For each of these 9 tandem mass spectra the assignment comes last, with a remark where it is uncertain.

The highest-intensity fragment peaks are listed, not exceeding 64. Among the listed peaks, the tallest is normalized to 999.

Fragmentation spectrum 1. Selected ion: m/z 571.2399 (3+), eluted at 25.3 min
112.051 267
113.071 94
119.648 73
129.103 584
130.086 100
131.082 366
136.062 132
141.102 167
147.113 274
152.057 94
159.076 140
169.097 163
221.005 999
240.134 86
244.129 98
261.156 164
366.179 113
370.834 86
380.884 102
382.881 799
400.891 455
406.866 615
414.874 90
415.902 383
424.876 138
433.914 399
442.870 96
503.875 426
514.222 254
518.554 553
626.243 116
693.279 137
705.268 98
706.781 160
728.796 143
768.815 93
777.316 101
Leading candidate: ASPAASTTPGADADAENK with a calcium ion in place of two protons (+37.947 Da); the site is not settled
ID confidence: 0.40
Peak labels:
112.051 267 ?
113.071 94 ?
119.648 73 ?
129.103 584 y(1)-H2O+
130.086 100 y(1)-NH3+
131.082 366 y(2)++
136.062 132 ?
141.102 167 ?
147.113 274 y(1)+
152.057 94 ?
159.076 140 b(2)+
169.097 163 ?
221.005 999 ?
240.134 86 ?
244.129 98 y(2)-NH3+
261.156 164 y(2)+
366.179 113 ?
370.834 86 ?
380.884 102 ?
382.881 799 ?
400.891 455 ?
406.866 615 ?
414.874 90 ?
415.902 383 ?
424.876 138 ?
433.914 399 ?
442.870 96 ?
503.875 426 ?
514.222 254 ?
518.554 553 y(16)+++
626.243 116 ?
693.279 137 y(14)++
705.268 98 ?
706.781 160 ?
728.796 143 y(15)++
768.815 93 y(16)-NH3++
777.316 101 y(16)++

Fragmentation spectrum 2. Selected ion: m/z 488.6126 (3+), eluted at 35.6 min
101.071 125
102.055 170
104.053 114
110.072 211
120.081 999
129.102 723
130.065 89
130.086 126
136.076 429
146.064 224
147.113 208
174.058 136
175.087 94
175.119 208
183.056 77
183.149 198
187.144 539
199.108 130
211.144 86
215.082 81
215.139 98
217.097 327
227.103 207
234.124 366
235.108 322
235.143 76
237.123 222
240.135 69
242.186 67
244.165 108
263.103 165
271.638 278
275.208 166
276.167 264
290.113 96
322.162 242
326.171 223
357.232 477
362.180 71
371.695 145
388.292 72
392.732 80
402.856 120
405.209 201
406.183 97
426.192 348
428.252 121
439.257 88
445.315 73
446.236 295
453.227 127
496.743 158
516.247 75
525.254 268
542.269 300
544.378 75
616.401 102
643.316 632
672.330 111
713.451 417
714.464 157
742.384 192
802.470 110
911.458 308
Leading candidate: TLPIKPAAPEPSSR
ID confidence: 0.65
Peak labels:
101.071 125 ?
102.055 170 E immonium
104.053 114 ?
110.072 211 ?
120.081 999 ?
129.102 723 ?
130.065 89 ?
130.086 126 ?
136.076 429 ?
146.064 224 ?
147.113 208 ?
174.058 136 ?
175.087 94 ?
175.119 208 y(1)+
183.056 77 ?
183.149 198 ?
187.144 539 a(2)+
199.108 130 ?
211.144 86 ?
215.082 81 ?
215.139 98 b(2)+
217.097 327 ?
227.103 207 ?
234.124 366 ?
235.108 322 ?
235.143 76 ?
237.123 222 ?
240.135 69 ?
242.186 67 ?
244.165 108 ?
263.103 165 ?
271.638 278 ?
275.208 166 ?
276.167 264 ?
290.113 96 ?
322.162 242 ?
326.171 223 ?
357.232 477 ?
362.180 71 ?
371.695 145 ?
388.292 72 ?
392.732 80 ?
402.856 120 ?
405.209 201 ?
406.183 97 ?
426.192 348 ?
428.252 121 ?
439.257 88 ?
445.315 73 ?
446.236 295 y(4)+
453.227 127 ?
496.743 158 ?
516.247 75 ?
525.254 268 ?
542.269 300 ?
544.378 75 ?
616.401 102 ?
643.316 632 ?
672.330 111 y(6)+
713.451 417 ?
714.464 157 ?
742.384 192 ?
802.470 110 ?
911.458 308 y(9)+

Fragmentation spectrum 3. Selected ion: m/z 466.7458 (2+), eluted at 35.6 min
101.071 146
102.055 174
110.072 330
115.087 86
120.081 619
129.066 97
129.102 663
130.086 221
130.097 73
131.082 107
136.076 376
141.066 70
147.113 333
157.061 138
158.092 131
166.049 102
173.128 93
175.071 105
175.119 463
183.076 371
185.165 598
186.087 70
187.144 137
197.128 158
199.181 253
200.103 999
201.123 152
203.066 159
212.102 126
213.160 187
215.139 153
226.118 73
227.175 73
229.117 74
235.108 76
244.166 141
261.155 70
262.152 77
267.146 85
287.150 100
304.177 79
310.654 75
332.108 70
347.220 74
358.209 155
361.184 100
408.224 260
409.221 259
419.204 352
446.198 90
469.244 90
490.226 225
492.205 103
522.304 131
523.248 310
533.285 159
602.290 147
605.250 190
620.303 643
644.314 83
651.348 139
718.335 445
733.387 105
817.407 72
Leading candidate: AQLPN[Deamidated]GGFK
ID confidence: 0.99
Molecular formula: C42H65N11O13
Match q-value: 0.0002
Peak labels:
101.071 146 Q immonium
102.055 174 ?
110.072 330 ?
115.087 86 ?
120.081 619 F immonium
129.066 97 ?
129.102 663 y(1)-H2O+
130.086 221 y(1)-NH3+
130.097 73 ?
131.082 107 ?
136.076 376 ?
141.066 70 ?
147.113 333 y(1)+
157.061 138 ?
158.092 131 ?
166.049 102 ?
173.128 93 ?
175.071 105 ?
175.119 463 ?
183.076 371 b(2)-NH3+
185.165 598 ?
186.087 70 ?
187.144 137 ?
197.128 158 ?
199.181 253 ?
200.103 999 b(2)+
201.123 152 ?
203.066 159 ?
212.102 126 ?
213.160 187 ?
215.139 153 ?
226.118 73 ?
227.175 73 ?
229.117 74 ?
235.108 76 ?
244.166 141 ?
261.155 70 ?
262.152 77 ?
267.146 85 ?
287.150 100 ?
304.177 79 ?
310.654 75 y(6)++
332.108 70 ?
347.220 74 ?
358.209 155 ?
361.184 100 ?
408.224 260 y(4)+
409.221 259 ?
419.204 352 ?
446.198 90 ?
469.244 90 ?
490.226 225 ?
492.205 103 ?
522.304 131 ?
523.248 310 y(5)+
533.285 159 ?
602.290 147 ?
605.250 190 ?
620.303 643 y(6)+
644.314 83 ?
651.348 139 ?
718.335 445 ?
733.387 105 y(7)+
817.407 72 ?

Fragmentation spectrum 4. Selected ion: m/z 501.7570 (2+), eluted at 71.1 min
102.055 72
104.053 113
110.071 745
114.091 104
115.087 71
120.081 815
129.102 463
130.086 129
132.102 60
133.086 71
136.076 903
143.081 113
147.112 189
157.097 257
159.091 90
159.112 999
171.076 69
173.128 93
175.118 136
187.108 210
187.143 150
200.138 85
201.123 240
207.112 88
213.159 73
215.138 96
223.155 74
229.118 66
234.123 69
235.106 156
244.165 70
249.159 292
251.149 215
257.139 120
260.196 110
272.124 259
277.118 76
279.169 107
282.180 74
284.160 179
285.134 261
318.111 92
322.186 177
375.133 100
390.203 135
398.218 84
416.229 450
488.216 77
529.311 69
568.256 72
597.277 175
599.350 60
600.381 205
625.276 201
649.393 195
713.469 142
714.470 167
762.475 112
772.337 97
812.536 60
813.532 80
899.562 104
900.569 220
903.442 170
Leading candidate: VGDMALHFL
ID confidence: 0.95
Molecular formula: C46H71N11O12S
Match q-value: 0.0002
Organism: Drosophila melanogaster
Peak labels:
102.055 72 ?
104.053 113 M immonium
110.071 745 H immonium
114.091 104 y(1)-H2O+
115.087 71 ?
120.081 815 F immonium
129.102 463 a(2)+
130.086 129 ?
132.102 60 y(1)+
133.086 71 ?
136.076 903 ?
143.081 113 ?
147.112 189 ?
157.097 257 b(2)+
159.091 90 ?
159.112 999 ?
171.076 69 ?
173.128 93 ?
175.118 136 ?
187.108 210 ?
187.143 150 ?
200.138 85 ?
201.123 240 ?
207.112 88 ?
213.159 73 ?
215.138 96 ?
223.155 74 ?
229.118 66 ?
234.123 69 ?
235.106 156 ?
244.165 70 ?
249.159 292 ?
251.149 215 ?
257.139 120 ?
260.196 110 ?
272.124 259 b(3)+
277.118 76 ?
279.169 107 y(2)+
282.180 74 ?
284.160 179 ?
285.134 261 ?
318.111 92 internal-DMA
322.186 177 internal-ALH
375.133 100 internal-GDMA
390.203 135 ?
398.218 84 y(3)-H2O+
416.229 450 y(3)+
488.216 77 ?
529.311 69 y(4)+
568.256 72 ?
597.277 175 ?
599.350 60 ?
600.381 205 ?
625.276 201 ?
649.393 195 ?
713.469 142 ?
714.470 167 ?
762.475 112 ?
772.337 97 ?
812.536 60 ?
813.532 80 ?
899.562 104 ?
900.569 220 ?
903.442 170 y(8)+

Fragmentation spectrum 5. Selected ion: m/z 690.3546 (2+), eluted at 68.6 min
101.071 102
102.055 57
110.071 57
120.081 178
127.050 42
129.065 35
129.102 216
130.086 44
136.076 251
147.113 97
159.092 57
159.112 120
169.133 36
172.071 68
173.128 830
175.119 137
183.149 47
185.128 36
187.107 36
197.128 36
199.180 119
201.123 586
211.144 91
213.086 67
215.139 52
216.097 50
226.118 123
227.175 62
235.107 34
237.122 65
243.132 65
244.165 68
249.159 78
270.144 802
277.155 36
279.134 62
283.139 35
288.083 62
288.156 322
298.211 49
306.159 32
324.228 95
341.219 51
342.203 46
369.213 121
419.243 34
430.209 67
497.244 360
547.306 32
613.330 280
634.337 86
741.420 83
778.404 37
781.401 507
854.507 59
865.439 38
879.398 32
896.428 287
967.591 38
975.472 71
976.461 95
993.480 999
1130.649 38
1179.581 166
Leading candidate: TVSVPN[Deamidated]FSQIMR
ID confidence: 0.99
Molecular formula: C60H98N16O19S
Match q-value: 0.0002
Organism: Drosophila melanogaster
Peak labels:
101.071 102 Q immonium
102.055 57 ?
110.071 57 ?
120.081 178 F immonium
127.050 42 ?
129.065 35 ?
129.102 216 ?
130.086 44 ?
136.076 251 ?
147.113 97 ?
159.092 57 ?
159.112 120 internal-VS-CO
169.133 36 internal-VP-CO
172.071 68 ?
173.128 830 a(2)+
175.119 137 y(1)+
183.149 47 ?
185.128 36 ?
187.107 36 internal-VS
197.128 36 internal-VP
199.180 119 ?
201.123 586 b(2)+
211.144 91 ?
213.086 67 internal-PN[Deamidated]
215.139 52 ?
216.097 50 internal-SQ
226.118 123 ?
227.175 62 ?
235.107 34 internal-FS
237.122 65 ?
243.132 65 ?
244.165 68 ?
249.159 78 ?
270.144 802 b(3)-H2O+
277.155 36 ?
279.134 62 ?
283.139 35 ?
288.083 62 ?
288.156 322 b(3)+
298.211 49 ?
306.159 32 y(2)+
324.228 95 ?
341.219 51 ?
342.203 46 ?
369.213 121 b(4)-H2O+
419.243 34 y(3)+
430.209 67 ?
497.244 360 y(8)++
547.306 32 y(4)+
613.330 280 ?
634.337 86 y(5)+
741.420 83 ?
778.404 37 ?
781.401 507 y(6)+
854.507 59 ?
865.439 38 ?
879.398 32 y(7)-NH3+
896.428 287 y(7)+
967.591 38 ?
975.472 71 y(8)-H2O+
976.461 95 y(8)-NH3+
993.480 999 y(8)+
1130.649 38 ?
1179.581 166 y(10)+

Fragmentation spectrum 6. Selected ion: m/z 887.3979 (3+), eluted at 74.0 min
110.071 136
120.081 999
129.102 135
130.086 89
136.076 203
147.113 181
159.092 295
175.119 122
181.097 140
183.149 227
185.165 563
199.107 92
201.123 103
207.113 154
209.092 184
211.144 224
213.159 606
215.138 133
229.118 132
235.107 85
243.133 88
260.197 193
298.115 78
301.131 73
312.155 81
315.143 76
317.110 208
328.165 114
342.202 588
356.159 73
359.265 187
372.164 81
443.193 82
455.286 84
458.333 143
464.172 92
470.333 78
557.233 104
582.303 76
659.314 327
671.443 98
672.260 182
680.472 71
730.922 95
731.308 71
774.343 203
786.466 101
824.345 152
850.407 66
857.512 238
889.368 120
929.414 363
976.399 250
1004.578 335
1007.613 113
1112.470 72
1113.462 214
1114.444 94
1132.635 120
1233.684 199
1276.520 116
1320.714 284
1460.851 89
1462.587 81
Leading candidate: EPFSNDLPIWNAYHSN[Deamidated]DYGYTR
ID confidence: 0.90
Molecular formula: C121H162N30O39
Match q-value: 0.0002
Organism: Drosophila melanogaster
Peak labels:
110.071 136 H immonium
120.081 999 F immonium
129.102 135 ?
130.086 89 ?
136.076 203 Y immonium
147.113 181 ?
159.092 295 W immonium
175.119 122 y(1)+
181.097 140 ?
183.149 227 ?
185.165 563 ?
199.107 92 a(2)+
201.123 103 ?
207.113 154 ?
209.092 184 b(2)-H2O+
211.144 224 ?
213.159 606 ?
215.138 133 ?
229.118 132 ?
235.107 85 ?
243.133 88 ?
260.197 193 ?
298.115 78 ?
301.131 73 ?
312.155 81 ?
315.143 76 ?
317.110 208 internal-SND
328.165 114 ?
342.202 588 ?
356.159 73 b(3)-H2O+
359.265 187 ?
372.164 81 internal-WNA
443.193 82 b(4)-H2O+
455.286 84 ?
458.333 143 ?
464.172 92 ?
470.333 78 ?
557.233 104 y(9)++
582.303 76 internal-PIWNA
659.314 327 y(5)+
671.443 98 ?
672.260 182 b(6)-H2O+
680.472 71 ?
730.922 95 ?
731.308 71 y(12)++
774.343 203 y(6)+
786.466 101 ?
824.345 152 y(13)++
850.407 66 ?
857.512 238 ?
889.368 120 y(7)+
929.414 363 y(15)++
976.399 250 y(8)+
1004.578 335 ?
1007.613 113 ?
1112.470 72 ?
1113.462 214 y(9)+
1114.444 94 ?
1132.635 120 ?
1233.684 199 ?
1276.520 116 y(10)+
1320.714 284 ?
1460.851 89 ?
1462.587 81 ?

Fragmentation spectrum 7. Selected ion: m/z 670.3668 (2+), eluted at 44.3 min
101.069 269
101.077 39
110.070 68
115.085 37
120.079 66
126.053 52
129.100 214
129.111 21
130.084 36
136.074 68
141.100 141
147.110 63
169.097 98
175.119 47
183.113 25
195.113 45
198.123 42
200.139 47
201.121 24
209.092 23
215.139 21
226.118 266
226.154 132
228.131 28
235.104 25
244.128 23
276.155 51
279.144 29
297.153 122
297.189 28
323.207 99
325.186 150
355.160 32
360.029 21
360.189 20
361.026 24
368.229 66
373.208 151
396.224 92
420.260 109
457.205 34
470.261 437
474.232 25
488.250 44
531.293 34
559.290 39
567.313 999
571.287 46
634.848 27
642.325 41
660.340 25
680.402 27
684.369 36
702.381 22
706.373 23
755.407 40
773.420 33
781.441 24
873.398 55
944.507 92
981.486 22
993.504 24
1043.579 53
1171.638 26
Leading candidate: APQVYTIPPPKE
ID confidence: 0.99
Molecular formula: C63H98N14O18
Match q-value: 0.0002
Peak labels:
101.069 269 Q immonium
101.077 39 ?
110.070 68 ?
115.085 37 ?
120.079 66 ?
126.053 52 ?
129.100 214 ?
129.111 21 ?
130.084 36 ?
136.074 68 Y immonium
141.100 141 a(2)+
147.110 63 ?
169.097 98 b(2)+
175.119 47 ?
183.113 25 ?
195.113 45 internal-PP
198.123 42 internal-PQ-CO
200.139 47 ?
201.121 24 ?
209.092 23 ?
215.139 21 internal-TI
226.118 266 internal-PQ
226.154 132 internal-PK
228.131 28 ?
235.104 25 ?
244.128 23 ?
276.155 51 y(2)+
279.144 29 b(3)-H2O+
297.153 122 b(3)+
297.189 28 ?
323.207 99 internal-PPK
325.186 150 internal-PQV
355.160 32 ?
360.029 21 ?
360.189 20 ?
361.026 24 ?
368.229 66 a(4)+
373.208 151 y(3)+
396.224 92 b(4)+
420.260 109 internal-PPPK
457.205 34 ?
470.261 437 y(4)+
474.232 25 ?
488.250 44 internal-PQVY
531.293 34 a(5)+
559.290 39 b(5)+
567.313 999 y(5)+
571.287 46 ?
634.848 27 y(11)++
642.325 41 b(6)-H2O+
660.340 25 b(6)+
680.402 27 y(6)+
684.369 36 ?
702.381 22 internal-PQVYTI
706.373 23 ?
755.407 40 b(7)-H2O+
773.420 33 b(7)+
781.441 24 y(7)+
873.398 55 ?
944.507 92 y(8)+
981.486 22 ?
993.504 24 ?
1043.579 53 y(9)+
1171.638 26 y(10)+

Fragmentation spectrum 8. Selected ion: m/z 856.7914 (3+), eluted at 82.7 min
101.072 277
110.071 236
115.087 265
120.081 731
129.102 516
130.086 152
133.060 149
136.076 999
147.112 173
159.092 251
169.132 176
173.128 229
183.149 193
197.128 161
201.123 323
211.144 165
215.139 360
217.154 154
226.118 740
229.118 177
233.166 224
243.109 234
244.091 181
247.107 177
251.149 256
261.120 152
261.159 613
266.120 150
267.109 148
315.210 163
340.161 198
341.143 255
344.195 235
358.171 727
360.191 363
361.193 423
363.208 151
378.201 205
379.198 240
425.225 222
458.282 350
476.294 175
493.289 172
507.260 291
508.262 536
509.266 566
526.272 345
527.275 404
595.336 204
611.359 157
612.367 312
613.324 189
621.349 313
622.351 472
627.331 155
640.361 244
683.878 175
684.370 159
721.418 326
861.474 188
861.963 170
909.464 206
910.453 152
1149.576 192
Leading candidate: IHNKPTFSQTVLLQNLYVNPQN
ID confidence: 0.90
Molecular formula: C116H182N32O34
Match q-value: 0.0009
Organism: Drosophila melanogaster
Peak labels:
101.072 277 Q immonium
110.071 236 H immonium
115.087 265 ?
120.081 731 F immonium
129.102 516 ?
130.086 152 ?
133.060 149 y(1)+
136.076 999 Y immonium
147.112 173 ?
159.092 251 ?
169.132 176 ?
173.128 229 ?
183.149 193 ?
197.128 161 ?
201.123 323 ?
211.144 165 ?
215.139 360 ?
217.154 154 ?
226.118 740 ?
229.118 177 ?
233.166 224 ?
243.109 234 y(2)-H2O+
244.091 181 y(2)-NH3+
247.107 177 ?
251.149 256 b(2)+
261.120 152 y(2)+
261.159 613 ?
266.120 150 ?
267.109 148 ?
315.210 163 ?
340.161 198 y(3)-H2O+
341.143 255 y(3)-NH3+
344.195 235 ?
358.171 727 y(3)+
360.191 363 ?
361.193 423 ?
363.208 151 ?
378.201 205 ?
379.198 240 ?
425.225 222 ?
458.282 350 ?
476.294 175 ?
493.289 172 b(4)+
507.260 291 ?
508.262 536 ?
509.266 566 ?
526.272 345 ?
527.275 404 b(9)++
595.336 204 ?
611.359 157 ?
612.367 312 ?
613.324 189 ?
621.349 313 ?
622.351 472 ?
627.331 155 b(11)++
640.361 244 ?
683.878 175 b(12)++
684.370 159 ?
721.418 326 ?
861.474 188 b(15)++
861.963 170 ?
909.464 206 ?
910.453 152 ?
1149.576 192 ?

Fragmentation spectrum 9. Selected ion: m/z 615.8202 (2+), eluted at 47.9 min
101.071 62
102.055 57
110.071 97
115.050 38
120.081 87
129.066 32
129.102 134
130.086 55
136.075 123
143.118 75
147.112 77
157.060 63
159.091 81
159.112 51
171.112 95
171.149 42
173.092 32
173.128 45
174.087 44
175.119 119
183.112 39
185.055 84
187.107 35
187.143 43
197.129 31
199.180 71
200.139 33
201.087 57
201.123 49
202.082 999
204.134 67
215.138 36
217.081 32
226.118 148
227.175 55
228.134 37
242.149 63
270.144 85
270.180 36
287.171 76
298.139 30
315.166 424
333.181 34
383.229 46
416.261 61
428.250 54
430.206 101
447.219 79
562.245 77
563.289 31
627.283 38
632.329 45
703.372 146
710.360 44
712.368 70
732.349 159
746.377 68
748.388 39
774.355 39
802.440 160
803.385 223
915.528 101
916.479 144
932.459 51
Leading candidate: SNILAGIDNEGK
ID confidence: 0.99
Molecular formula: C51H87N15O20
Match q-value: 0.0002
Organism: Drosophila melanogaster
Peak labels:
101.071 62 internal-AG-CO
102.055 57 E immonium
110.071 97 ?
115.050 38 ?
120.081 87 ?
129.066 32 internal-AG
129.102 134 y(1)-H2O+
130.086 55 y(1)-NH3+
136.075 123 ?
143.118 75 internal-GI-CO
147.112 77 y(1)+
157.060 63 ?
159.091 81 ?
159.112 51 ?
171.112 95 internal-GI
171.149 42 ?
173.092 32 ?
173.128 45 ?
174.087 44 a(2)+
175.119 119 ?
183.112 39 ?
185.055 84 b(2)-NH3+
187.107 35 y(2)-NH3+
187.143 43 ?
197.129 31 ?
199.180 71 internal-IL-CO
200.139 33 internal-NI-CO
201.087 57 ?
201.123 49 ?
202.082 999 b(2)+
204.134 67 y(2)+
215.138 36 ?
217.081 32 ?
226.118 148 ?
227.175 55 internal-IL
228.134 37 internal-NI
242.149 63 internal-LAG
270.144 85 ?
270.180 36 ?
287.171 76 a(3)+
298.139 30 b(3)-NH3+
315.166 424 b(3)+
333.181 34 ?
383.229 46 ?
416.261 61 ?
428.250 54 b(4)+
430.206 101 ?
447.219 79 y(4)+
562.245 77 y(5)+
563.289 31 ?
627.283 38 ?
632.329 45 ?
703.372 146 ?
710.360 44 ?
712.368 70 ?
732.349 159 y(7)+
746.377 68 ?
748.388 39 ?
774.355 39 ?
802.440 160 ?
803.385 223 y(8)+
915.528 101 ?
916.479 144 y(9)+
932.459 51 ?

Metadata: Species sampled: Drosophila melanogaster. The protease used was trypsin. Recorded with HCD fragmentation (instrument: Q Exactive).